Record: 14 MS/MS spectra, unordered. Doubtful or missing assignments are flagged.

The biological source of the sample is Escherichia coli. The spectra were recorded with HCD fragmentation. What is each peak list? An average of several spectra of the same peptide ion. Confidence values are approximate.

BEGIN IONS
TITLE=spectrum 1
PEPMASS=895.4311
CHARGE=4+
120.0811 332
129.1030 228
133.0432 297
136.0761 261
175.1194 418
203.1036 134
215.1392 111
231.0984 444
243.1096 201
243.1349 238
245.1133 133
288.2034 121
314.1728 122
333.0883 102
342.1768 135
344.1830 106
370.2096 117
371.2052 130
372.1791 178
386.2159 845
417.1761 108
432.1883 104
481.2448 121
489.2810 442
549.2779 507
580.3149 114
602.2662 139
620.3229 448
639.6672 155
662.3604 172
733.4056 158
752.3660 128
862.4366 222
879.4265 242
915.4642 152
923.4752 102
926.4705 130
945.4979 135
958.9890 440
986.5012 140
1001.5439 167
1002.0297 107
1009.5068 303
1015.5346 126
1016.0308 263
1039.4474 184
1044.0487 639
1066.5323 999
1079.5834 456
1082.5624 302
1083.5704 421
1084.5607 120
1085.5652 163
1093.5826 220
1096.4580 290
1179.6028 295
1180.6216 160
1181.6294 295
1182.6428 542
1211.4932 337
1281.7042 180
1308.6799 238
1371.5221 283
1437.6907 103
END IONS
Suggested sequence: VRDEFATFFHRPQTLALGVC(cam)HGC(cam)QMMSNLR (strong)
Bond coverage: 14 of 29
Identified fragments: 1044.05 -> b18++, 620.32 -> y5, 489.28 -> y4, 958.99 -> b16++, 175.12 -> y1, 120.08 -> b2-NH3++, 133.04 -> Imm-C(cam), 1096.46 -> y9, 1016.03 -> b17++ iso1, 879.43 -> y7, 1093.58 -> b19++, 1039.45 -> y8, 639.67 -> b16+++, 371.21 -> b3, 752.37 -> b12++, 1015.53 -> b17++, 288.20 -> y2, 1084.56 -> b19-H2O++, 923.48 -> b15++

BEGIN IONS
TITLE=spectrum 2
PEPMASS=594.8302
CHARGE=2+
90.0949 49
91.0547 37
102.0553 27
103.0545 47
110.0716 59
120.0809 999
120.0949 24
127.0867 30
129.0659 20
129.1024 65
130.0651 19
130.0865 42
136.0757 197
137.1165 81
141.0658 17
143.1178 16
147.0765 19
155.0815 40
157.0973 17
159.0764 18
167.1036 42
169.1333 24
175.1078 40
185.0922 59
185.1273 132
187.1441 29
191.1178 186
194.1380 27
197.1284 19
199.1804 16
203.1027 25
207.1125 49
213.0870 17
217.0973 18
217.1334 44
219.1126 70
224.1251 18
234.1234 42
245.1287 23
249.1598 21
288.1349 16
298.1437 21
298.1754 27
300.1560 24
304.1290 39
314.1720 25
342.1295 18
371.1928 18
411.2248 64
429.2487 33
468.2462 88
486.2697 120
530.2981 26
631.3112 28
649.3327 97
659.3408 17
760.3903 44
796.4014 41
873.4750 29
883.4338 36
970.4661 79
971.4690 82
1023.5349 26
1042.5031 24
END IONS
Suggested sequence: TTLLTETLMR(+10) (strong)
Bond coverage: 6 of 9
From protein: Hydrogenase maturation factor HypB (hypB, P0AAN3)
Identified fragments: 185.13 -> y1, 185.09 -> b2-H2O, 760.39 -> b7, 175.11 -> a2, 429.25 -> y3, 873.48 -> b8, 102.06 -> Imm-E, 298.18 -> b3-H2O, 530.30 -> b5, 203.10 -> b2, 659.34 -> b6

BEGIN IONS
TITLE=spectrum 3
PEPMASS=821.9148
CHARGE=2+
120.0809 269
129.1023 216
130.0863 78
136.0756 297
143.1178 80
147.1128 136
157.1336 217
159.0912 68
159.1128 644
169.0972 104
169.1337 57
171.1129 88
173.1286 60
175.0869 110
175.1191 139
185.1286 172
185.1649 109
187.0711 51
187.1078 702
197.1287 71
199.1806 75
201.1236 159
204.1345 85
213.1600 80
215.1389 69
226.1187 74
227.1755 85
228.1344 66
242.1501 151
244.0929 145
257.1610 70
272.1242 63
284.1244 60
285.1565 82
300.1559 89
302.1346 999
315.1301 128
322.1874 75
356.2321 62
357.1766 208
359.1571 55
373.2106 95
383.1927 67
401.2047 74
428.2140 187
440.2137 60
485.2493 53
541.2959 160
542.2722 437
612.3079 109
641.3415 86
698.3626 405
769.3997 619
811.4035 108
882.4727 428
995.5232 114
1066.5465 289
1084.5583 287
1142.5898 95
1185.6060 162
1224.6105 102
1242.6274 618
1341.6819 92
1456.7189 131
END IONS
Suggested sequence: SVDVGTW(ox)IAGVGYRF (very strong)
Bond coverage: 11 of 14
From protein: Outer membrane protein X (ompX, P0A917)
Identified fragments: 302.13 -> b3, 187.11 -> b2, 159.11 -> a2, 769.40 -> y7, 1242.63 -> y11, 542.27 -> y4, 698.36 -> y6, 136.08 -> Imm-Y, 1084.56 -> y9, 120.08 -> Imm-F, 157.13 -> IA-CO internal, 185.13 -> IA internal, 1185.61 -> y10, 242.15 -> IAG internal, 1456.72 -> y13, 169.10 -> b2-H2O, 1224.61 -> y11-H2O, 373.21 -> a4, 641.34 -> y5, 285.16 -> AGVG internal, 322.19 -> y2, 401.20 -> b4, 159.09 -> Imm-W, 383.19 -> b4-H2O, 228.13 -> AGV internal, 272.12 -> DVG internal, 440.21 -> b5-H2O, 284.12 -> b3-H2O, 485.25 -> y3

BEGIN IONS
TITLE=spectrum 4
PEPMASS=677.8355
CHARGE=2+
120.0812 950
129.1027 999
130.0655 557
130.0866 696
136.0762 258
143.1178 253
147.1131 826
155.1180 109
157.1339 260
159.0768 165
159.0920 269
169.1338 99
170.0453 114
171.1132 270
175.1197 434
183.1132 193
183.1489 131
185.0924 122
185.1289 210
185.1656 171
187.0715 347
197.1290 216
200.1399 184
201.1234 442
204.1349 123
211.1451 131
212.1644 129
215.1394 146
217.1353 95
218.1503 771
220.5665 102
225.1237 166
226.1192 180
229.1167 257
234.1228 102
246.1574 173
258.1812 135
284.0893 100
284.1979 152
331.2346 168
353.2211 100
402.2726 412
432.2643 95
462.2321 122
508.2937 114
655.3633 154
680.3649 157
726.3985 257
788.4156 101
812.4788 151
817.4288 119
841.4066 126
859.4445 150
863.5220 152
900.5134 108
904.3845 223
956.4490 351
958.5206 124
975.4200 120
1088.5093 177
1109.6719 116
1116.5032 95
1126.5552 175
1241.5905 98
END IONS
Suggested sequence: LDGLS(fo)DAFSVFR (very strong)
Bond coverage: 8 of 11
From protein: Succinate dehydrogenase iron-sulfur subunit (sdhB, P07014)
Identified fragments: 120.08 -> Imm-F, 201.12 -> a2, 175.12 -> y1, 956.45 -> y8, 726.40 -> y6, 229.12 -> b2, 1126.56 -> y10, 655.36 -> y5, 841.41 -> y7, 508.29 -> y4, 1241.59 -> y11

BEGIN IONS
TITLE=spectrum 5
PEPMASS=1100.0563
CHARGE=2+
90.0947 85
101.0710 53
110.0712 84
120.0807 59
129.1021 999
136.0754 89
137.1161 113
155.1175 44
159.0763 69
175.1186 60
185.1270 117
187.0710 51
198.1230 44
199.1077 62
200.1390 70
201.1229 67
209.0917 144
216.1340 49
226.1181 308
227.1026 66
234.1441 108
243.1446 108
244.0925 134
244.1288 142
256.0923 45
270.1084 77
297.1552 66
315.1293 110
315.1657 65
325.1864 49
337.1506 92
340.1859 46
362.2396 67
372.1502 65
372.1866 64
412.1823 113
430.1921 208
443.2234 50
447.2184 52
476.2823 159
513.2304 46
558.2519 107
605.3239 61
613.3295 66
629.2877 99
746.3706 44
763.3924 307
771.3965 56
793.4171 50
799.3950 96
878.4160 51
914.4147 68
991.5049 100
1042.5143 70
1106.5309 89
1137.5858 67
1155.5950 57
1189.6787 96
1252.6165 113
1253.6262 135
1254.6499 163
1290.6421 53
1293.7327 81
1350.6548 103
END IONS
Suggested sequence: DQAGIDK(+8)IMIDLDGTENKSK (very strong)
Bond coverage: 12 of 19
From protein: Enolase (eno, P0A6P9)
Identified fragments: 129.10 -> y1-H2O, 763.39 -> y7, 476.28 -> y4, 244.09 -> b2, 315.13 -> b3, 234.14 -> y2, 1350.65 -> y12, 991.50 -> y9, 1106.53 -> y10, 362.24 -> y3, 372.15 -> b4, 372.19 -> ENK internal, 605.32 -> y5, 101.07 -> Imm-Q, 878.42 -> y8, 216.13 -> y2-H2O, 746.37 -> y7-NH3

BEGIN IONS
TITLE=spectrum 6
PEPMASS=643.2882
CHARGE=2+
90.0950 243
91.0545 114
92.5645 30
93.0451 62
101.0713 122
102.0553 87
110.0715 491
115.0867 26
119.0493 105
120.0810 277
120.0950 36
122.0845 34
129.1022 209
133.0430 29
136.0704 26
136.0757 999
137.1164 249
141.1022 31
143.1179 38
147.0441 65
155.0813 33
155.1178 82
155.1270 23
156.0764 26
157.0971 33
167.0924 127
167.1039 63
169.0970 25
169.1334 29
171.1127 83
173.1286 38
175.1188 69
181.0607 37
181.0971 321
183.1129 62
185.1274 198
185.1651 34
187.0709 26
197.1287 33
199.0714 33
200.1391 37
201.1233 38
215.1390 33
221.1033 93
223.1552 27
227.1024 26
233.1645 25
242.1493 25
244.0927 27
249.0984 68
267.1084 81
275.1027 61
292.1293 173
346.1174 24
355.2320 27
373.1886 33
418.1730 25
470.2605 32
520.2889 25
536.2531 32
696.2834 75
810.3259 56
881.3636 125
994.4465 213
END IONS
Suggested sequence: YQLANC(cam)YMGR(+10) (very strong)
Bond coverage: 8 of 9
From protein: Fructose-bisphosphate aldolase class 1 (fbaB, P0A991)
Identified fragments: 136.08 -> Imm-Y, 994.45 -> y8, 185.13 -> y1, 292.13 -> b2, 881.36 -> y7, 101.07 -> Imm-Q, 696.28 -> y5, 275.10 -> b2-NH3, 810.33 -> y6, 373.19 -> y3, 536.25 -> y4, 133.04 -> Imm-C(cam), 242.15 -> y2, 346.12 -> ANC(cam) internal

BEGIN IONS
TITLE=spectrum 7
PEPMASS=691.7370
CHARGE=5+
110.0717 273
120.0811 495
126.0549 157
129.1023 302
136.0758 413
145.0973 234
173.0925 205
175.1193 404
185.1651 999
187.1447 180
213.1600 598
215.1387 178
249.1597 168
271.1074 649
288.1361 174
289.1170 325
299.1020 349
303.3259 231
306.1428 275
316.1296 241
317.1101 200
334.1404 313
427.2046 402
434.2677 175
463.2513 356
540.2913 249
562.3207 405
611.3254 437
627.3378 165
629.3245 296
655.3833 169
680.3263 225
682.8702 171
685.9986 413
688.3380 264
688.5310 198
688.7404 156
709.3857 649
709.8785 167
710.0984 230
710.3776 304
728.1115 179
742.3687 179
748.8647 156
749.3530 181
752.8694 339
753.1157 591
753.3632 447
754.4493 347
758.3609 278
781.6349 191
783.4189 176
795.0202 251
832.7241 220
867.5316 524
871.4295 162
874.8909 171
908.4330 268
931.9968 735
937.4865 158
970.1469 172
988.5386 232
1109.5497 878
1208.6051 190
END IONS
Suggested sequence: QY(ac)ITALNIIHYMHDKYSYEASLM(ox)ALHDR (weak) / QY(ac)ITALNIIHYM(ox)HDKYSYEASLMALHDR (very weak)
From protein: Formate acetyltransferase 1 (pflB, P09373)
Identified fragments under the best match: 1109.55 -> y27+++, 611.33 -> y5, 136.08 -> Imm-Y, 175.12 -> y1, 427.20 -> y3, 334.14 -> b2, 758.36 -> y6, 306.14 -> a2, 110.07 -> Imm-H, 908.43 -> y22+++, 688.34 -> precursor-NH3^5, 795.02 -> y19+++, 540.29 -> y4, 316.13 -> b2-H2O, 832.72 -> y20+++, 317.11 -> b2-NH3, 688.53 -> precursor-NH3^5 iso1, 749.35 -> y18+++, 688.74 -> precursor-NH3^5 iso2

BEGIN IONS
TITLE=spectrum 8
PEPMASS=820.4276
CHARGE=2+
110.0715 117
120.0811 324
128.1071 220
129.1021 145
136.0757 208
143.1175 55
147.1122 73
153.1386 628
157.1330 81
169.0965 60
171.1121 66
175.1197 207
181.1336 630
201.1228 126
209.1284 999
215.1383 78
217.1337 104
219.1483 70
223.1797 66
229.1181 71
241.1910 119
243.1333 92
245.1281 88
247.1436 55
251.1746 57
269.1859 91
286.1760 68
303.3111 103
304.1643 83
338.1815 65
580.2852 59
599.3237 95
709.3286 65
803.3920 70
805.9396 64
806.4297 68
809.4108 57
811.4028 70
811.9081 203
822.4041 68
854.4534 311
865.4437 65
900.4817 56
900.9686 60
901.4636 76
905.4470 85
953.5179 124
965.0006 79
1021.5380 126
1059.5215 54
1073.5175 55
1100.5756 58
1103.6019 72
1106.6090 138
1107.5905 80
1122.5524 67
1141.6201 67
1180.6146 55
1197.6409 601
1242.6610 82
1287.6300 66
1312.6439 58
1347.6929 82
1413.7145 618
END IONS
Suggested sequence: (ac)-IATDPFVGNLTFFR (very strong)
Bond coverage: 6 of 13
From protein: Elongation factor G (fusA, P0A6M8)
Identified fragments: 209.13 -> b2-H2O, 1413.71 -> y12, 1197.64 -> y10, 120.08 -> Imm-F, 854.45 -> y7, 128.11 -> a1, 175.12 -> y1, 811.91 -> precursor-NH3++, 953.52 -> y8, 217.13 -> PF-CO internal, 599.32 -> y10++, 245.13 -> PF internal, 304.16 -> FVG internal, 215.14 -> LT internal, 219.15 -> FV-CO internal, 1100.58 -> y9, 1180.61 -> y10-NH3, 247.14 -> FV internal

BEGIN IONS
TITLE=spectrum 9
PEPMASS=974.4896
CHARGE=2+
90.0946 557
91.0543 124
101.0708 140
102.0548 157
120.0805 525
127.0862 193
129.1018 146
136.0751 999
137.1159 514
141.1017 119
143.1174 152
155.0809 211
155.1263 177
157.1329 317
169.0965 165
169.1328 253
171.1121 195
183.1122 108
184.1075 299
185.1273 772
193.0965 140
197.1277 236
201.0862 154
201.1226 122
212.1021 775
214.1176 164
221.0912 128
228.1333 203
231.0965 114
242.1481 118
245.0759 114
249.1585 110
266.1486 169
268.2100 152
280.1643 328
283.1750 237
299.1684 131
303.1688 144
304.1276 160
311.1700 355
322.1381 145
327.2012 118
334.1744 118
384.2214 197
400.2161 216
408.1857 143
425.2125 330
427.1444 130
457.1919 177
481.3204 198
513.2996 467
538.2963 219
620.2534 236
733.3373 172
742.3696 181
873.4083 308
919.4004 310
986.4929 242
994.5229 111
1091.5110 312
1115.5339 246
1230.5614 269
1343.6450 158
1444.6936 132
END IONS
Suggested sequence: LAVGYTLDELMNDITGGR(+10) (very strong)
Bond coverage: 12 of 17
From protein: Carbamoyl phosphate synthase large chain (carB, P00968)
Identified fragments: 136.08 -> Imm-Y, 185.13 -> b2, 513.30 -> y5, 157.13 -> a2, 873.41 -> y8, 1230.56 -> y11, 1115.53 -> y10, 986.49 -> y9, 400.22 -> y4, 228.13 -> AVG internal, 742.37 -> y7, 304.13 -> GYT-H2O internal, 1343.65 -> y12, 102.05 -> Imm-E, 322.14 -> GYT internal, 1444.69 -> y13, 299.17 -> y3, 242.15 -> y2

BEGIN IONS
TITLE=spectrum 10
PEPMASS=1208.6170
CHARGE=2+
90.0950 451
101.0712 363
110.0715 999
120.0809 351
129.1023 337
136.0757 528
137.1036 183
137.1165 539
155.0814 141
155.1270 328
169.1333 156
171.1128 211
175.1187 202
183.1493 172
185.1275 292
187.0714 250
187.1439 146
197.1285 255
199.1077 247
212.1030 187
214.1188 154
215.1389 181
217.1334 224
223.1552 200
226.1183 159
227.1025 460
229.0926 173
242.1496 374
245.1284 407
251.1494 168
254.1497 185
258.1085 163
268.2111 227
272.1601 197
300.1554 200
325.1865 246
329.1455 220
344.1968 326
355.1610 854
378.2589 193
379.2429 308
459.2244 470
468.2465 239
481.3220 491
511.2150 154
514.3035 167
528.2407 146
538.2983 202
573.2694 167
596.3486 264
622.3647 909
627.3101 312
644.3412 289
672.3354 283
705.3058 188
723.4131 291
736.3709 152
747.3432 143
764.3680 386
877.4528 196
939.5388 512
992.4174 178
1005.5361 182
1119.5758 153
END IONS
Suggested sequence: DALNNVHITDEQVLMTPEQLK(+8) (very strong)
Bond coverage: 10 of 20
From protein: Phospho-2-dehydro-3-deoxyheptonate aldolase, Tyr-sensitive (aroF, P00888)
Identified fragments: 110.07 -> Imm-H, 622.36 -> y5, 355.16 -> PEQ internal, 137.12 -> y1-H2O, 764.37 -> b7, 101.07 -> Imm-Q, 155.13 -> y1, 344.20 -> VLM internal, 627.31 -> b6, 379.24 -> y3-NH3, 723.41 -> y6, 187.07 -> b2, 468.25 -> PEQL internal, 268.21 -> y2, 300.16 -> b3, 272.16 -> a3, 877.45 -> b8, 378.26 -> y3-H2O, 511.22 -> b5-NH3, 736.37 -> a7, 528.24 -> b5, 747.34 -> b7-NH3

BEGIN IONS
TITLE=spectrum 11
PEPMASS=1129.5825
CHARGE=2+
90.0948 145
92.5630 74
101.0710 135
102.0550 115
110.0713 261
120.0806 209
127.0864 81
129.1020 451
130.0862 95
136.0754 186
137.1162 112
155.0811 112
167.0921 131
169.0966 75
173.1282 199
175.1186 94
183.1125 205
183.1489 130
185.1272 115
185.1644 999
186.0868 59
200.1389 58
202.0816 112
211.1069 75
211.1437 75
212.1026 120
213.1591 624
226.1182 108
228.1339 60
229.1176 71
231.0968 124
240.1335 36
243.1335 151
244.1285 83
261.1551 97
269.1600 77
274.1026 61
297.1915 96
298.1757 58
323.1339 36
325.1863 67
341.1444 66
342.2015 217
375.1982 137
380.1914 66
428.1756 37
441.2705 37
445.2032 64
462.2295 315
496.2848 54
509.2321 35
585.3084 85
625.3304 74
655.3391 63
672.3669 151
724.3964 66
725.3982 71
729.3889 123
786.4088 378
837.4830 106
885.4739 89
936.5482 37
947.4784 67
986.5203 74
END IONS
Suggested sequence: EVQGM(ox)K(+8)VFTEVTVGGPLSNNK (strong)
Bond coverage: 9 of 20
From protein: Pyruvate kinase II (pykA, P21599)
Identified fragments: 129.10 -> y1-H2O, 786.41 -> y8, 462.23 -> y4, 120.08 -> Imm-F, 672.37 -> y6, 375.20 -> y3, 101.07 -> Imm-Q, 729.39 -> y7, 212.10 -> GGP internal, 102.06 -> a1, 261.16 -> y2, 130.09 -> y1-NH3, 885.47 -> y9, 244.13 -> y2-NH3, 211.11 -> b2-H2O, 986.52 -> y10, 229.12 -> b2, 325.19 -> GGPL internal, 445.20 -> y4-NH3, 655.34 -> y6-NH3, 298.18 -> PLS internal

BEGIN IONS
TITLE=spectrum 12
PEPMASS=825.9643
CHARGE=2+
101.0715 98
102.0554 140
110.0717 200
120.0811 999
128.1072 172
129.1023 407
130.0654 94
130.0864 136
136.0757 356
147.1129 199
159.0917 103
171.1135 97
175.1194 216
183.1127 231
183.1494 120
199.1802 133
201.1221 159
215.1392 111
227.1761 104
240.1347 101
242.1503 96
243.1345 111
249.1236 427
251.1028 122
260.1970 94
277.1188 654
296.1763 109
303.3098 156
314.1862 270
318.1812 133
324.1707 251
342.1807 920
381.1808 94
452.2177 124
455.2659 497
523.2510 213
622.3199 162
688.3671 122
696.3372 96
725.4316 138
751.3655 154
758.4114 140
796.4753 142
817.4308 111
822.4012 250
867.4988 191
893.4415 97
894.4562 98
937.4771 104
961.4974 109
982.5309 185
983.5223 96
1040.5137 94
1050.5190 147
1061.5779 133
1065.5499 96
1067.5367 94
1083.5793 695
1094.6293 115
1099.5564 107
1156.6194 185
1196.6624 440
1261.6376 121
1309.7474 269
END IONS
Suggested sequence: (ac)-LWLITDAATHVQLK (very strong)
Bond coverage: 9 of 13
From protein: Protein YdhQ (ydhQ, P77552)
Identified fragments: 342.18 -> b2, 1083.58 -> y10, 455.27 -> b3, 1196.66 -> y11, 129.10 -> y1-H2O, 314.19 -> a2, 1309.75 -> y12, 324.17 -> b2-H2O, 110.07 -> Imm-H, 147.11 -> y1, 867.50 -> y8, 982.53 -> y9, 128.11 -> a1, 796.48 -> y7, 725.43 -> y6, 130.09 -> y1-NH3, 159.09 -> Imm-W, 101.07 -> Imm-Q, 983.52 -> y9 iso1, 260.20 -> y2

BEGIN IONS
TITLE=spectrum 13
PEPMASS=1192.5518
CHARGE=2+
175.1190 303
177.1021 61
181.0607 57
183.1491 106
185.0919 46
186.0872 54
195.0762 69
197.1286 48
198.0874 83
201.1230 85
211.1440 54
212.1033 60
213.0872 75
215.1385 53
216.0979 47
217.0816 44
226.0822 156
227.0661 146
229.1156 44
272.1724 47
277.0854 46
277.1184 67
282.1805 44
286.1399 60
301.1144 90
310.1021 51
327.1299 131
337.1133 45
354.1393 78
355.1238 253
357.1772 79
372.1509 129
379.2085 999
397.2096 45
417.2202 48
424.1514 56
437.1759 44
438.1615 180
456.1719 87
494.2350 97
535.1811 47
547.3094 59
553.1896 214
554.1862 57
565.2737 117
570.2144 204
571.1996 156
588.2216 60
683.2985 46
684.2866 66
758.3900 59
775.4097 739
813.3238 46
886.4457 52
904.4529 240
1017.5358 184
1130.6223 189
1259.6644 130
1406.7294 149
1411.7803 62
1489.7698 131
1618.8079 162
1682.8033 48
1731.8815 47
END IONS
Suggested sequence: QDQTDIEM(ox)F(deam)ELLEPIADGFR (very strong)
Bond coverage: 11 of 19
From protein: Catalase-peroxidase (katG, P13029)
Identified fragments: 379.21 -> y3, 775.41 -> y7, 175.12 -> y1, 355.12 -> b3-NH3, 904.45 -> y8, 570.21 -> b5-H2O, 1130.62 -> y10, 1017.54 -> y9, 571.20 -> b5-NH3, 226.08 -> b2-H2O, 227.07 -> b2-NH3, 1259.66 -> y11, 372.15 -> b3, 565.27 -> y5, 183.15 -> PI-CO internal, 494.24 -> y4, 456.17 -> b4-NH3, 201.12 -> DI-CO internal, 357.18 -> IADG internal, 354.14 -> b3-H2O, 684.29 -> b6-NH3, 588.22 -> b5, 758.39 -> y7-NH3, 554.19 -> EM(ox)F(deam)E internal, 211.14 -> PI internal, 886.45 -> y8-H2O, 216.10 -> a2, 683.30 -> b6-H2O, 277.09 -> EM(ox) internal, 813.32 -> b7-NH3, 397.21 -> PIAD internal, 217.08 -> TD internal, 282.18 -> PIA internal, 229.12 -> DI internal

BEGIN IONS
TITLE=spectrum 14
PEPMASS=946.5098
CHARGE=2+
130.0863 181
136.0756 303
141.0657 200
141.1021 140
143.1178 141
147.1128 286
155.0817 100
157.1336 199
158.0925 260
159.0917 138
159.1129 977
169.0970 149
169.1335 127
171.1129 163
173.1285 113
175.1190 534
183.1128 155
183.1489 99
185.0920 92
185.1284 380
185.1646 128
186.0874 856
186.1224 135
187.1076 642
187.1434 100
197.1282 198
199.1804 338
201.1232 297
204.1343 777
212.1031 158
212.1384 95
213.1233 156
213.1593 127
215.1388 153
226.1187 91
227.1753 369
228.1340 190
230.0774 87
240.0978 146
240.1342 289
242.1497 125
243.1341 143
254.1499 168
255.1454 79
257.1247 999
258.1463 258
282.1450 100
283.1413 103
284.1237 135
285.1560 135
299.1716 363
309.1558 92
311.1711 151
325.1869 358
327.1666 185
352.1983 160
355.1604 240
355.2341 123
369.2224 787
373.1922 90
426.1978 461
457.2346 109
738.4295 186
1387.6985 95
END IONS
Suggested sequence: IIDLEDNLLDQQIPPR (strong)
Bond coverage: 4 of 15
From protein: Zinc transport protein ZntB (zntB, P64423)
Identified fragments: 369.22 -> y3, 175.12 -> y1, 227.18 -> b2, 199.18 -> a2, 158.09 -> y1-NH3, 738.43 -> y6, 352.20 -> y3-NH3, 255.15 -> y2-NH3